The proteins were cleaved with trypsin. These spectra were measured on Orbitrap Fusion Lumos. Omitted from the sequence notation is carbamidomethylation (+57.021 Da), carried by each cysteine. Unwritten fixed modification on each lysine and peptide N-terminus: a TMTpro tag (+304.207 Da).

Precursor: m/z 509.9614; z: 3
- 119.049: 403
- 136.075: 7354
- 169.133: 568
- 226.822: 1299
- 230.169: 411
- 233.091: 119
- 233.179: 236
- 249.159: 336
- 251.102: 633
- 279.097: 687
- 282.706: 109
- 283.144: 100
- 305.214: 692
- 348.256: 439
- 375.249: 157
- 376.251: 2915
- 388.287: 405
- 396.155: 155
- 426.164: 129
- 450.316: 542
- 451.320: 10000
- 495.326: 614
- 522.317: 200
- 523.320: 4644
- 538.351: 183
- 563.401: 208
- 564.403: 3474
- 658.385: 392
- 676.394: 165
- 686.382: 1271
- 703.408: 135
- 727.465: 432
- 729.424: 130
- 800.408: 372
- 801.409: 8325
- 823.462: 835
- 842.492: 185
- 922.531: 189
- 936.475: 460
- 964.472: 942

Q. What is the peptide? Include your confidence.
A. AFYDYLK 99%

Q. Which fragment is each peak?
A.
ion	m/z
imm. Y	136.075
internal-YD-CO	251.102
internal-YD	279.097
y2++	282.706
cleaved tag	305.214
a1	348.256
b1	376.251
internal-FYD	426.164
y1	451.320
a2	495.326
b2	523.320
y2	564.403
a3	658.385
b3	686.382
y3	727.465
b4	801.409
y4	842.492
a5	936.475
b5	964.472